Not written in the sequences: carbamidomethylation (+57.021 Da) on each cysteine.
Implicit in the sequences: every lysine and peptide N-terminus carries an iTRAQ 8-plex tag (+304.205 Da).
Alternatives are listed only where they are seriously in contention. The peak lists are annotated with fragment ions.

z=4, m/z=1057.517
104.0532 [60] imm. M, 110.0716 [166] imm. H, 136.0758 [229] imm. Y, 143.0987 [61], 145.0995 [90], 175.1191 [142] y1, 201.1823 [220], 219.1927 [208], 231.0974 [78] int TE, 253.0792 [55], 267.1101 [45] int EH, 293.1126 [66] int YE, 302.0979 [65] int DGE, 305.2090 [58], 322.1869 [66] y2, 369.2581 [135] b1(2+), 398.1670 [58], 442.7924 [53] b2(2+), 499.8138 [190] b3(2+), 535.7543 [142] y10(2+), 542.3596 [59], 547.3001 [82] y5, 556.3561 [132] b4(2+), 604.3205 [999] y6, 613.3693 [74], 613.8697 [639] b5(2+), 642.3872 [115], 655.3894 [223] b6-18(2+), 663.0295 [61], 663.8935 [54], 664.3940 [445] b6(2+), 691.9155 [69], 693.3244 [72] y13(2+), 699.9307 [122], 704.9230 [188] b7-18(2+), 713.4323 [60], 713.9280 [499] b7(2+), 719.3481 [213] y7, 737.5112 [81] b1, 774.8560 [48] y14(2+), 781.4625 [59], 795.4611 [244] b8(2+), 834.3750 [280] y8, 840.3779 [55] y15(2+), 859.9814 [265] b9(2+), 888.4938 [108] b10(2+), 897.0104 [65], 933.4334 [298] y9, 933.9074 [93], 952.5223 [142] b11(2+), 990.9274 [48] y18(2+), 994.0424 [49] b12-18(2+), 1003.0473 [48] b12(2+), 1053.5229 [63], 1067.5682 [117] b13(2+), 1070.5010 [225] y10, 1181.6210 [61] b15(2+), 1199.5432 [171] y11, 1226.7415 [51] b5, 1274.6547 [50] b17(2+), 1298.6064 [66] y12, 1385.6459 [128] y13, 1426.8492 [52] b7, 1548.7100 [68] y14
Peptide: KFNLDTVYEGQTEIDGEMYSVEHVDDGPGAFR, high, 99%
Modified residues: only the fixed ones | Formula: C172[13C]14H280N46[15N]2O62S | Theoretical neutral mass: 4226.0364 Da | Matched intensity: 82% | Cleavages seen: 28 of 31 | Neutral mass: 4226.039 Da

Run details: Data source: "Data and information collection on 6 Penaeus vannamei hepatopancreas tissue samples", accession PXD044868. Taxon: Penaeus vannamei. The sample: material: hepatopancreas; treatment: white spot syndrome virus infection; time: 12 h post infection. Proteins were digested with trypsin. Recorded on Q Exactive HF.